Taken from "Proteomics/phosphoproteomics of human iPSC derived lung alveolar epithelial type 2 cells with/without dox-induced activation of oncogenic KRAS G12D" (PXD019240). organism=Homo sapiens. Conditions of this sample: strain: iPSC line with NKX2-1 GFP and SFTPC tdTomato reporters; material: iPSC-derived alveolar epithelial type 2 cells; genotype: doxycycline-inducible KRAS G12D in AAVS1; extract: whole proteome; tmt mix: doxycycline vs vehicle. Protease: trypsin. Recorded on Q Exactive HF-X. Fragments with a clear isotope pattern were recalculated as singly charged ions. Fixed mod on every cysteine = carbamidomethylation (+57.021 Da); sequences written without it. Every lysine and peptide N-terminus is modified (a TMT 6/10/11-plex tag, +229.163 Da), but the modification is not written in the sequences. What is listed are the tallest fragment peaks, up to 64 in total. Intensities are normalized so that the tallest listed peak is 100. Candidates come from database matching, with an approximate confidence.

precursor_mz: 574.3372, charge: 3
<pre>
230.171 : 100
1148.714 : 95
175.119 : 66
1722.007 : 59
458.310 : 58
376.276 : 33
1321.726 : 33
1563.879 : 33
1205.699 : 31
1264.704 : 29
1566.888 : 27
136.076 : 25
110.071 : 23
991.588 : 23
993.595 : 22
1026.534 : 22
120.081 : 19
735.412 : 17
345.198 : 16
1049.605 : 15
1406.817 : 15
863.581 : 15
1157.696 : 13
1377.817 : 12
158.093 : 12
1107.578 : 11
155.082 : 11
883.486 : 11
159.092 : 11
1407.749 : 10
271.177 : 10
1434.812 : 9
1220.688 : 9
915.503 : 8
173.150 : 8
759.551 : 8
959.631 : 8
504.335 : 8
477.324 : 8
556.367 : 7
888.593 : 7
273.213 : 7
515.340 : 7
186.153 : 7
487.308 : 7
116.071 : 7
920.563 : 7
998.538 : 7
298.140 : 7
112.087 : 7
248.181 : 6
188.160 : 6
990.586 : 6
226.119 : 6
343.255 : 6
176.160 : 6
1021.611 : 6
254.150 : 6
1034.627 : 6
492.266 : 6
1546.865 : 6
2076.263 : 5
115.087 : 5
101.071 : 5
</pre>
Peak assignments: cleaved tag 230.171 | y1 175.119 | y4 458.310 | imm(F) 120.081 | b1 345.198 | b5 1049.605 | y1-NH3 158.093 | y2-NH3 271.177 | b4 920.563 | imm(R-NH3) 112.087 | a5 1021.611 | b2 492.266
Best hit: DFAKEVDGLLR
Reliability: 99%
Elemental formula: C72[13C]8H131N17[15N]2O22 | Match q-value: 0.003 | From protein: DnaJ homolog subfamily C member 10 (DNAJC10, Q8IXB1) | Residues: 170-180 | Measured neutral mass: 1719.990 Da